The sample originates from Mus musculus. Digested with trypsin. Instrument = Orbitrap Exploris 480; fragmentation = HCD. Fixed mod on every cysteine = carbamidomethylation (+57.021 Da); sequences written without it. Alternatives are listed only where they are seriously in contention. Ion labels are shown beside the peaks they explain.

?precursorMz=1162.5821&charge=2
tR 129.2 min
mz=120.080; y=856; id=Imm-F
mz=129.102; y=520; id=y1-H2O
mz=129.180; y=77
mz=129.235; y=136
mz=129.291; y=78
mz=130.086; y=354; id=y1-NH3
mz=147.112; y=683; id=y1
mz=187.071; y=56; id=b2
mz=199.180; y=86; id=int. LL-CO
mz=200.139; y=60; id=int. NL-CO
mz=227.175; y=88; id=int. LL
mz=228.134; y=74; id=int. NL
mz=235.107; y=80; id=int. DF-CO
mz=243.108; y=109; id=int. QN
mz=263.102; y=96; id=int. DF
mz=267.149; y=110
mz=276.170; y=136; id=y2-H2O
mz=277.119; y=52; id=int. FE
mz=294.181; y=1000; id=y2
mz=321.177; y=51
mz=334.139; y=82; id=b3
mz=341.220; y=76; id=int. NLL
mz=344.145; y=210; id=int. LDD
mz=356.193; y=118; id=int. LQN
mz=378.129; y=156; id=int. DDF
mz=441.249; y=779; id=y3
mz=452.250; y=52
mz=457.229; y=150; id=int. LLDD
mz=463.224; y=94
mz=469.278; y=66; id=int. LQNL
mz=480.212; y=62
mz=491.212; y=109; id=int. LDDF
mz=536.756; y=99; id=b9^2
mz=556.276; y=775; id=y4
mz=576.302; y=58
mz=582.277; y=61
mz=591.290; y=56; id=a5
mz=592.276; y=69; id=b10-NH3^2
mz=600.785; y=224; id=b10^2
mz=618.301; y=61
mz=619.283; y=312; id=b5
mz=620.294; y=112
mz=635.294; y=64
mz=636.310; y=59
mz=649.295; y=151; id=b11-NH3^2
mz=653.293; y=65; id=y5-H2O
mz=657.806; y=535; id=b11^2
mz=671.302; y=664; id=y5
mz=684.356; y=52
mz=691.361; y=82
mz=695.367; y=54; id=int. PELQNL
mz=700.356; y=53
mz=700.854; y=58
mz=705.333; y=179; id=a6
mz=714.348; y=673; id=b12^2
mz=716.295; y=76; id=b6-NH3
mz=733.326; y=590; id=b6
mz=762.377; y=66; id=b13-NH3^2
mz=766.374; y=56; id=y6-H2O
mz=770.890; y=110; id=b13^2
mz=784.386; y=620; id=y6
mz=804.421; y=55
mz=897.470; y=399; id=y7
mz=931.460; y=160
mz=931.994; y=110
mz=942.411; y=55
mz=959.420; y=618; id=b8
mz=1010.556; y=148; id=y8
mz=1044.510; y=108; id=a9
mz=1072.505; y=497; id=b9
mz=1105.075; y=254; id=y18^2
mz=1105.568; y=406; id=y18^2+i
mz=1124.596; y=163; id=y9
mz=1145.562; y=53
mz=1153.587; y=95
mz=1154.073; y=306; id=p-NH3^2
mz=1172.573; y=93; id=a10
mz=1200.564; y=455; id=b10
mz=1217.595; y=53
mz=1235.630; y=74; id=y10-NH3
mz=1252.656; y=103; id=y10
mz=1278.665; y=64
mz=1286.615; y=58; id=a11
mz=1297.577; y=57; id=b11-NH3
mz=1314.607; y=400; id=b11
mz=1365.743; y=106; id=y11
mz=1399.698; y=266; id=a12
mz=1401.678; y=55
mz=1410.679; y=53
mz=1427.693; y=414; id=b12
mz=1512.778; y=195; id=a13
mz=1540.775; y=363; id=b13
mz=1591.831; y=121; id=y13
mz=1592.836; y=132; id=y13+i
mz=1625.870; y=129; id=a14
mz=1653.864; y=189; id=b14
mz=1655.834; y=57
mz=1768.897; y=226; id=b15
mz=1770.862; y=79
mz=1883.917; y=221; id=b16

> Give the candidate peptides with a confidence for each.
DAFERNPELQNLLLDDFFK, very high

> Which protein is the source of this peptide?
6-phosphogluconate dehydrogenase, decarboxylating (Pgd, Q9DCD0), residues 378 to 396.

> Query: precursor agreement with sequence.
The calculated m/z equals 1162.5815; accordingly, the error equals +0.5 ppm.